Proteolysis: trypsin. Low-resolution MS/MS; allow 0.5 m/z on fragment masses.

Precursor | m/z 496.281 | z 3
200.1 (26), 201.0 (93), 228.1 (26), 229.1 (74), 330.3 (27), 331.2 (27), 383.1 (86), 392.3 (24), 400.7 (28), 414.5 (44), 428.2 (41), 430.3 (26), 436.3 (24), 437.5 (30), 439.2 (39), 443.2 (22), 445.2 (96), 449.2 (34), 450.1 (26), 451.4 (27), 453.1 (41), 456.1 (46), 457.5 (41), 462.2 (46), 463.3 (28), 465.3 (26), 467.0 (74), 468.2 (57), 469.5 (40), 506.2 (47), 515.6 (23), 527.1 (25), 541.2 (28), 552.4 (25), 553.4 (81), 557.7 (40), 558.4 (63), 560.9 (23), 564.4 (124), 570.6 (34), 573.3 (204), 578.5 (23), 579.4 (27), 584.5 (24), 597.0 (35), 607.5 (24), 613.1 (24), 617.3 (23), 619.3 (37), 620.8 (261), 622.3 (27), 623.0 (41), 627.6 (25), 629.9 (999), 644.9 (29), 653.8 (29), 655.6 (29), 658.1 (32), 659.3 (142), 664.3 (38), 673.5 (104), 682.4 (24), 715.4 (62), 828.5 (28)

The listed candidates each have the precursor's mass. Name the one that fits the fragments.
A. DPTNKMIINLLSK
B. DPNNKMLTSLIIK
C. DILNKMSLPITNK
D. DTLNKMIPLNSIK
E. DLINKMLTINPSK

Candidate E.

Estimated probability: 0.99
Fragment assignments: 201.0 is a2 | 229.1 is b2 | 439.2 is b4-17 | 445.2 is y4 | 465.3 is b8(2+) | 558.4 is y5 | 564.4 is y10-18(2+) | 573.3 is y10(2+) | 620.8 is y11-18(2+) | 629.9 is y11(2+) | 659.3 is y6 | 715.4 is b6 | 828.5 is b7